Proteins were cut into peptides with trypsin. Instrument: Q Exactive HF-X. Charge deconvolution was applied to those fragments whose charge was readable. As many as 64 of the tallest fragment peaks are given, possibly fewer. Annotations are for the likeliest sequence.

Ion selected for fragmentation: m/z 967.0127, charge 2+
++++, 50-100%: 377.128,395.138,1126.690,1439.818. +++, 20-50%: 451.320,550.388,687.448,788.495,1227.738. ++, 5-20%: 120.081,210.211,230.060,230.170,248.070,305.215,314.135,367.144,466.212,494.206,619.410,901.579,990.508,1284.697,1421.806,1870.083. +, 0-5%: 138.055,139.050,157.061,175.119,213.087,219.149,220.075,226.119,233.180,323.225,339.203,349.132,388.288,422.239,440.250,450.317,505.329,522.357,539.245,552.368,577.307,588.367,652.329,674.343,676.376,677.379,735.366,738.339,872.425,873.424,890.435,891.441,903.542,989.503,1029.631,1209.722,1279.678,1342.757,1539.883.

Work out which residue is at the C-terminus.
Residue: lysine (K).

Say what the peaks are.
120.081 Imm-F
213.087 int. PD
220.075 a2
226.119 int. PQ
230.060 b2-18
248.070 b2
305.215 cleaved tag
314.135 int. PDT
339.203 int. PQL
367.144 a3
377.128 b3-18
395.138 b3
440.250 int. TPQL
451.320 y1
466.212 a4
494.206 b4
539.245 int. PDTPQ
550.388 y2
577.307 int. PQLTH
652.329 int. PDTPQL
676.376 int. PQLTHV
687.448 y3
788.495 y4
901.579 y5
1029.631 y6
1126.690 y7
1209.722 y8-18
1227.738 y8
1342.757 y9
1421.806 y10-18
1439.818 y10

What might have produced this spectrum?
C[+57.0215]SFVPDTPQLTHVK[+304.2071] [0.99]